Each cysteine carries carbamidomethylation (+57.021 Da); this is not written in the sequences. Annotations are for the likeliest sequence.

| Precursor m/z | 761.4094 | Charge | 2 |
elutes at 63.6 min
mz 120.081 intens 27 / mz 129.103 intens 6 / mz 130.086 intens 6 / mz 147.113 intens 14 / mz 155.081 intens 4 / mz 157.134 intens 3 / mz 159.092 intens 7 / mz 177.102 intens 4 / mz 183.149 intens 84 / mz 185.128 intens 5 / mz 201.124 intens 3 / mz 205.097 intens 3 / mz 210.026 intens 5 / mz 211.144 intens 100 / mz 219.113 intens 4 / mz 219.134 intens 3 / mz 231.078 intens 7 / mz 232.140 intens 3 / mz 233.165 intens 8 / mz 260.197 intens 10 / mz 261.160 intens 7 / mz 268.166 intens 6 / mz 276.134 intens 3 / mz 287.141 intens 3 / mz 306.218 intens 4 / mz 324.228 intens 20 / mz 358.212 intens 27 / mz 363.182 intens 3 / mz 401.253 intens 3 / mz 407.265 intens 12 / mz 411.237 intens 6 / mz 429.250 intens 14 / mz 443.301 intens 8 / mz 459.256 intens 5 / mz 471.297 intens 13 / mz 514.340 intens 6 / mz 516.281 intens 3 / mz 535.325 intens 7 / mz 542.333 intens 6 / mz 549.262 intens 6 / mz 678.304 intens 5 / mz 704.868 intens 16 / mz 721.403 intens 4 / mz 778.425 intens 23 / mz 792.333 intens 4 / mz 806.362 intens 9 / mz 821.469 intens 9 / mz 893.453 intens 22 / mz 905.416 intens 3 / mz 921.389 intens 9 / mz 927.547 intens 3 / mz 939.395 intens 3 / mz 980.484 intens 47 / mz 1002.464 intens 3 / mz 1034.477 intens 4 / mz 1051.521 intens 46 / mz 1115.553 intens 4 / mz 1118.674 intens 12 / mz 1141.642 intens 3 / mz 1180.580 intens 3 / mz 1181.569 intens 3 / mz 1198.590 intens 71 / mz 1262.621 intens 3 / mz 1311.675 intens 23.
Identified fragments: 120.081 imm. F, 129.103 y(1)-H2O+, 130.086 y(1)-NH3+, 147.113 y(1)+, 159.092 imm. W, 183.149 a(2)+, 211.144 b(2)+, 219.113 int. FA, 233.165 int. IF-CO, 260.197 y(2)+, 261.160 int. IF, 276.134 int. QF, 306.218 b(3)-H2O+, 324.228 b(3)+, 358.212 int. PIF, 407.265 y(3)+, 429.250 int. PIFA, 443.301 a(4)+, 471.297 b(4)+, 514.340 a(5)+, 516.281 int. PIFAS, 535.325 y(4)+, 542.333 b(5)+, 704.868 y(12)++, 721.403 y(5)+, 778.425 y(6)+, 893.453 y(7)+, 980.484 y(8)+, 1051.521 y(9)+, 1115.553 b(10)+, 1180.580 y(10)-H2O+, 1181.569 y(10)-NH3+, 1198.590 y(10)+, 1262.621 b(11)+, 1311.675 y(11)+
Likeliest peptide: LPIFASN[Deamidated]GWQFIK, 0.99
Calculated monoisotopic mass: 1520.8028 Da
Matched intensity: 83%
Cleavages seen: 12 of 12
Protein match: Magnesium-protoporphyrin IX monomethyl ester [oxidative] cyclase 1 (acsF1, P72584)
Location: 329-341
Observed mass: 1520.804 Da

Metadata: Material from Synechocystis sp. PCC 6803 substr. GT-I was analysed. Sample details: strain: PCC 6803 substrain GT-I; material: cells; medium: BG-11; setting: turbidostat photobioreactor, artificial day-night light regime, 7% CO2. Enzymatic digestion was performed using trypsin. Peptides were fragmented with HCD and the spectra were recorded on Q Exactive HF.